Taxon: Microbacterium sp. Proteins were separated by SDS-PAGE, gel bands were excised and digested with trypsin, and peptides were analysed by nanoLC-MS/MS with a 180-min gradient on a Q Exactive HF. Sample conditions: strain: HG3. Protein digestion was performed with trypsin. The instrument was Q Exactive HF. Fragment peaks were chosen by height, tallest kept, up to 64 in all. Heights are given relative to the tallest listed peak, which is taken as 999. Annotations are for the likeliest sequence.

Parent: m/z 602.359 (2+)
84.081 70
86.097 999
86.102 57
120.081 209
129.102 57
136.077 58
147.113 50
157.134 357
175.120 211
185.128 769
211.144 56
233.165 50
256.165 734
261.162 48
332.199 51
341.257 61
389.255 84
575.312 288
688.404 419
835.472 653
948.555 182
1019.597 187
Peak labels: 175.120 (y1 +R), 389.255 (y3 +IT), 575.312 (y5 +AD), 688.404 (y6 +I), 835.472 (y7 +F), 948.555 (y8 +L), 1019.597 (y9 +A), 185.128 (b2 +LA), 256.165 (b3 +A), 157.134 (a2), 233.165 (int(LF-28)), 261.162 (int(LF)), 332.199 (int(ALF)), 86.097 (immonium L/I), 120.081 (immonium F)
Match: LAALFIADITR
ID confidence: near certain
Molecular formula: C56H94N14O15
Calculated monoisotopic mass: 1202.7023 Da
Intensity explained: 93%
Bonds covered: 7 of 10